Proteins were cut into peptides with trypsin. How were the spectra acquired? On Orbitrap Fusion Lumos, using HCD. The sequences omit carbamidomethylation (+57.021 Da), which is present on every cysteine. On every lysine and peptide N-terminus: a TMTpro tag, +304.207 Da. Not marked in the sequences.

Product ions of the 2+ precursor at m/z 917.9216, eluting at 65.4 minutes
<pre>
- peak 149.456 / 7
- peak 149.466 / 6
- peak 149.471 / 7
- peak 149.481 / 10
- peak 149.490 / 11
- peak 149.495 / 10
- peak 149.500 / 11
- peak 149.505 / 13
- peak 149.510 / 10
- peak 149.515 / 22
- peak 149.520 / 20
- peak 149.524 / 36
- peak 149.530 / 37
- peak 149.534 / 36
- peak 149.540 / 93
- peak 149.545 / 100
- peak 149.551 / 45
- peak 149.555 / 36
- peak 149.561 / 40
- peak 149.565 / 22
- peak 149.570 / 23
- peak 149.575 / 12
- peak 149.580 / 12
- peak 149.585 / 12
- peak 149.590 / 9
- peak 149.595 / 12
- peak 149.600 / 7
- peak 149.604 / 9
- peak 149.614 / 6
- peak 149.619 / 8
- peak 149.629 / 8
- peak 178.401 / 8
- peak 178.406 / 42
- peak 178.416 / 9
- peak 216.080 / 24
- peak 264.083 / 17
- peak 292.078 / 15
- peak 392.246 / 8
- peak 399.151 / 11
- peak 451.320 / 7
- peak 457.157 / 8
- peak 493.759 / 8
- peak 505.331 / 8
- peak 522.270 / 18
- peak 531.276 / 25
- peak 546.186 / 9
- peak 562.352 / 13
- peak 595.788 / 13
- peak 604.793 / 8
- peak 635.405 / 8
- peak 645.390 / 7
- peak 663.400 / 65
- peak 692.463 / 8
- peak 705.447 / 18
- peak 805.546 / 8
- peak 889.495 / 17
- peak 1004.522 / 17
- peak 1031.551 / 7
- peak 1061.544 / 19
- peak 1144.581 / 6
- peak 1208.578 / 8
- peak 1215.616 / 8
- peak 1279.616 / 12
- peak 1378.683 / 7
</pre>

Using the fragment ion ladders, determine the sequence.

The precursor at m/z 917.9216, charge 2+, has a neutral mass of 1833.829 Da.

b ladder from the N-terminus, baseline proton = 1.007:
b1 392.246: +391.239 = S with the terminal +304.21
b2 505.331: +113.085 = L/I
b3 562.352: +57.021 = G
b4 663.400: +101.048 = T
b6 889.495: +226.095 = tentatively E + P, order unknown
b7 1004.522: +115.027 = D
b8 1061.544: +57.022 = G
b9 1208.578: +147.034 = M(+15.99)
b10 1279.616: +71.038 = A
b11 1378.683: +99.067 = V
Interval from the last b ion to the full peptide (MH+ less H2O): 438.14 = a gap, left open

Together the steps give SLGT[226.095]DGM(+15.99)AV[438.14], with each open stretch written as its mass. Each L may be isoleucine.

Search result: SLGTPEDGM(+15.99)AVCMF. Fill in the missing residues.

226.095: PE, 226.095 by calculation
438.14: C(+57.02)MF, 438.140 by calculation
Peptide mass: 1833.827 Da (calculated).

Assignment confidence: 99%
Peaks accounted for:
457.157: y3
392.246: b1
505.331: b2
562.352: b3
663.400: b4
889.495: b6
1004.522: b7
1061.544: b8
1208.578: b9
1279.616: b10
1378.683: b11
645.390: b4-H2O
1144.581: b9-CH4SO
1215.616: b10-CH4SO
635.405: a4